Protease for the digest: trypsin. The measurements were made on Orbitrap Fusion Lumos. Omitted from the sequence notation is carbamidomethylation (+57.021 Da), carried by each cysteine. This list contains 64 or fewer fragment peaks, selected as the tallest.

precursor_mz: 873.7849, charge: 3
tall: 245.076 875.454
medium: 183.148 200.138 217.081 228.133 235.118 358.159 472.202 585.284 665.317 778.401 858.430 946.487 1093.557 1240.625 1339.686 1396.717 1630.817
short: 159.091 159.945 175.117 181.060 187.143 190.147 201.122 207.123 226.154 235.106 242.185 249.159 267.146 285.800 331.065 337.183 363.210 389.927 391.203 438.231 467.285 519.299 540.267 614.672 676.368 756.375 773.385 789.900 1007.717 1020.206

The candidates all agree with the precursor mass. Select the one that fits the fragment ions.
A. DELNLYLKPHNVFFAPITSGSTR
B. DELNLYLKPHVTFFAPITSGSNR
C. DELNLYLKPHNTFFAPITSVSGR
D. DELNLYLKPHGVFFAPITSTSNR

D fits best.

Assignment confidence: very strong
Identified fragments: 875.45 y8; 245.08 b2; 665.32 y6; 1093.56 y10; 1240.63 y11; 217.08 a2; 946.49 y9; 1630.82 y15; 228.13 int(LN); 1396.72 y13; 472.20 b4; 585.28 b5; 358.16 b3; 200.14 int(LN-CO); 778.40 y7; 235.12 int(PH); 858.43 y8-NH3; 1339.69 y12; 391.20 int(PHGV); 438.23 y8^2; 207.12 int(PH-CO); 363.21 int(KPH); 175.12 y1; 226.15 int(KP); 242.19 int(LK)